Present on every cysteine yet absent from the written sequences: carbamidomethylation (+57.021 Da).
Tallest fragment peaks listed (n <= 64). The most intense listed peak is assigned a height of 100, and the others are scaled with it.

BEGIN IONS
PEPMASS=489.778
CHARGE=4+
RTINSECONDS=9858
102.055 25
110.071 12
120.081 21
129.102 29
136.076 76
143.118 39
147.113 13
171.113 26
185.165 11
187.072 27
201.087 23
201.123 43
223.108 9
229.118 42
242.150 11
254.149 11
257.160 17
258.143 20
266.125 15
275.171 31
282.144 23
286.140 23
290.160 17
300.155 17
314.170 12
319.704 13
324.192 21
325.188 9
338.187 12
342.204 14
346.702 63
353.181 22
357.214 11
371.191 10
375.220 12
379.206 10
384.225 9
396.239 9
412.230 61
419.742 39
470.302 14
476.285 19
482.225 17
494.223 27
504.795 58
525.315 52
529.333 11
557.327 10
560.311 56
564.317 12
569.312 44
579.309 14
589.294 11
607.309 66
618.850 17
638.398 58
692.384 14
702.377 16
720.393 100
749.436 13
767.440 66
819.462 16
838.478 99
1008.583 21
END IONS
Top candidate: YSKDLLVEGLAEILHQK (99%)
PTMs: none
Share of listed intensity explained: 84%
Protein: Protein DOP1B (DOP1B, Q9Y3R5)
Species: Homo sapiens
Residues whose order the peaks leave open: Y1-D4
Ions assigned:
imm(E): 102.06
imm(H): 110.07
y1-H2O: 129.10
imm(Y): 136.08
int GL-CO: 143.12
y1: 147.11
int GL: 171.11
int EG: 187.07
int AE: 201.09
int DL-CO: 201.12
a2: 223.11
int DL: 229.12
int GLA: 242.15
y2-H2O: 257.16
y2-NH3: 258.14
int HQ: 266.13
y2: 275.17
int EGL-H2O: 282.14
int VEG: 286.14
int EGL: 300.16
int LAE: 314.17
y5++: 319.70
int DLL: 342.20
int KDL: 357.21
int EGLA: 371.19
y6-H2O++: 375.22
int LHQ: 379.21
y6++: 384.23
y3: 412.23
y7++: 419.74
y8++: 476.29
b4: 494.22
y9++: 504.80
y4: 525.32
y10-H2O++: 560.31
y10++: 569.31
a5: 579.31
b5-H2O: 589.29
b5: 607.31
y11++: 618.85
y5: 638.40
b6-H2O: 702.38
b6: 720.39
y6-H2O: 749.44
y6: 767.44
b7: 819.46
y7: 838.48
y9: 1008.58

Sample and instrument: In terms of species, the sample is from Homo sapiens. Enzyme: trypsin. MS/MS fragmentation: HCD.